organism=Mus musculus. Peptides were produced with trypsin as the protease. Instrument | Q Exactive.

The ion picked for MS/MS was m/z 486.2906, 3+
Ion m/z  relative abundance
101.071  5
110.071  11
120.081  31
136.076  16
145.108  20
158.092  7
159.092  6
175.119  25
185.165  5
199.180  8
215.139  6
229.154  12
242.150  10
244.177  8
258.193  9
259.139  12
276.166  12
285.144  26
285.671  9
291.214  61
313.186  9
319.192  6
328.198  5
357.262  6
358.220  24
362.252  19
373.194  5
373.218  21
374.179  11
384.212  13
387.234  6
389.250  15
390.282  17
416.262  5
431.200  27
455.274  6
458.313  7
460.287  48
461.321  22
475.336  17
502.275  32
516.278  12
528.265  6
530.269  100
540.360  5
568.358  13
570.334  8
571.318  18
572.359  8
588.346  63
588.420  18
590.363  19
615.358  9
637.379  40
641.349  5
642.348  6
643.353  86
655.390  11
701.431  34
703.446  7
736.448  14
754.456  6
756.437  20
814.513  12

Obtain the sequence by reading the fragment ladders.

The 3+ precursor ion, m/z 486.2906, has neutral mass 1455.850 Da.

y series read C-terminus first; origin at water plus a proton (19.018):
y1 175.119: +156.101 = R
y2 276.166: +101.047 = T
y3 389.250: +113.084 = L/I
y4 460.287: +71.037 = A
y5 588.346: +128.059 = Q
y6 701.431: +113.085 = L/I
y7 814.513: +113.082 = L/I
Gap between the last y ion and the whole peptide (MH+): 642.34 = an unassigned stretch

b-ion ladder, read starting at the N-terminus, from a single proton (1.007):
b2 374.179: +373.172 = a gap that fits D + N, after taking off the terminal +144.10 (order open)
b3 431.200: +57.021 = G
b4 530.269: +99.069 = V
b5 643.353: +113.084 = L/I
b6 756.437: +113.084 = L/I

Combined: [373.172]GVLLLQALTR. These steps give only the mass of each gap. I and L are not distinguished.

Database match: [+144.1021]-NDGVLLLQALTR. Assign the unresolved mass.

373.172 Da is [+144.1021]-ND, whose residues add up to 373.172.
The peptide's calculated mass is 1455.853 Da.

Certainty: secure
Peaks accounted for: 175.119 = y1, 276.166 = y2, 389.250 = y3, 460.287 = y4, 588.346 = y5, 701.431 = y6, 814.513 = y7, 374.179 = b2, 431.200 = b3, 530.269 = b4, 643.353 = b5, 756.437 = b6, 158.092 = y1-NH3, 259.139 = y2-NH3, 570.334 = y5-H2O, 571.318 = y5-NH3, 285.671 = y5-H2O^2, 502.275 = a4, 615.358 = a5, 215.139 = internal LT, 242.150 = internal LQ, 313.186 = internal LQA, 101.071 = imm. Q, 145.108 = whole tag